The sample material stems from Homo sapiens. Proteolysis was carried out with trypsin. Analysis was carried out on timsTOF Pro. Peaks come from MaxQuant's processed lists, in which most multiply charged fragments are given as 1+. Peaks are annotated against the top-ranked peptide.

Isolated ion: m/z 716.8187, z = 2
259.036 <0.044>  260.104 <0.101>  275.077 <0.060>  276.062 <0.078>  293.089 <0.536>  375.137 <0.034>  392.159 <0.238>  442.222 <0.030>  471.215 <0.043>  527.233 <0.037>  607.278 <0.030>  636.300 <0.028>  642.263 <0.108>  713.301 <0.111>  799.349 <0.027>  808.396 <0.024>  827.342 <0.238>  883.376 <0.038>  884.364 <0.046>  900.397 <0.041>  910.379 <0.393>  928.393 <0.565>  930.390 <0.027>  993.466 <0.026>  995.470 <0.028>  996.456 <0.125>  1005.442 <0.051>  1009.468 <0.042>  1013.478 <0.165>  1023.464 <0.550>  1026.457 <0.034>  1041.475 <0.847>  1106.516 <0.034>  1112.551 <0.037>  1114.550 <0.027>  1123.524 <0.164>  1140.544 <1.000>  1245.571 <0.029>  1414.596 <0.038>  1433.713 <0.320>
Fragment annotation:
y2 293.09
y3 392.16
b5 527.23
b6 642.26
b7 713.30
b8 827.34
b9 928.39
b10 1041.48
b11 1140.54
y2-NH3 276.06
y3-NH3 375.14
b9-H2O 910.38
b10-H2O 1023.46
b11-NH3 1123.52
a8 799.35
a9 900.40
a10 1013.48
a11 1112.55
VC(cam) internal 260.10
Best match: FNAHGDANTIVC(cam)N, 0.99
Theoretical neutral mass: 1431.6201 Da
Matched intensity: 82%
Cleavages seen: 7 of 12
Protein: Galectin-1 (LGALS1, P09382)
Species: Homo sapiens
Peptide ends: one end was not made by the enzyme
Residues the ladder does not order: F1-G5, C12-N13